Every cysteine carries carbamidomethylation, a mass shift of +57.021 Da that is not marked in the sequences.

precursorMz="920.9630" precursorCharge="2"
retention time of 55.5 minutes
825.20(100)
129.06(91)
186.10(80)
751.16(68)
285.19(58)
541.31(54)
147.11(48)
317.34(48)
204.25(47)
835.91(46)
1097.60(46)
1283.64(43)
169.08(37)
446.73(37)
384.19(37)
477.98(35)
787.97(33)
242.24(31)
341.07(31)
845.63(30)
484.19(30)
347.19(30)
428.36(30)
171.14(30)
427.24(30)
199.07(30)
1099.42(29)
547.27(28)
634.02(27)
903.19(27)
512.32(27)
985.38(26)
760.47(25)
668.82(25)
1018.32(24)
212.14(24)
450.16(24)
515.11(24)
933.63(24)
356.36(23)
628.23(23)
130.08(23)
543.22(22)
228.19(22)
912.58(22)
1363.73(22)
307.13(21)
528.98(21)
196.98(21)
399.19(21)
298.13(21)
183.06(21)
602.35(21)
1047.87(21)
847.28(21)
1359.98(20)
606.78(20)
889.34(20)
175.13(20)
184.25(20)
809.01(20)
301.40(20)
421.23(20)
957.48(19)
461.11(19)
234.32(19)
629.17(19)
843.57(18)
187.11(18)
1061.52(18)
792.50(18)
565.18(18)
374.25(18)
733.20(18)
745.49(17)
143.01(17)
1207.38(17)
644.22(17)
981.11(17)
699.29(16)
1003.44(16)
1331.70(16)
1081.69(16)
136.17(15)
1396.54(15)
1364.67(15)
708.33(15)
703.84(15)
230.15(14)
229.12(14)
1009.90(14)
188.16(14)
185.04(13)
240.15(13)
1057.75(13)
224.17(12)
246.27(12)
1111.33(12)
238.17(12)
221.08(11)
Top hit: NPEHGDYATNLALQLGK
Chance of being right: 99%
Theoretical neutral mass: 1839.9115 Da | Intensity explained: 28% | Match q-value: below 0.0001 | Protein: Arginine--tRNA ligase (argS, Q9X5M0) | Location: 39-55 | Precursor neutral mass: 1839.911 Da
Ions assigned:
129.06	y1-H2O
136.17	imm Y
147.11	y1
186.10	y2-H2O
204.25	y2
212.14	b2
317.34	y3
341.07	b3
427.24	y4-H2O
450.16	a4
461.11	b4-NH3
515.11	y10++
751.16	y14++
957.48	y9
985.38	b9
1099.42	b10
1283.64	b12
1363.73	y13
1364.67	y13 isotope
1396.54	b13

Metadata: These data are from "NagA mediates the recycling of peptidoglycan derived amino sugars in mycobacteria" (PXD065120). The origin of the sample is Mycolicibacterium smegmatis. Recorded for this sample: material: whole cells; medium: Middlebrook 7H9; time: mid-exponential phase (OD600 0.8); genotype: nagA deletion mutant. The sample was digested using trypsin. Acquisition was done on Orbitrap Fusion. The fragment scans are low resolution (about ±0.5 m/z).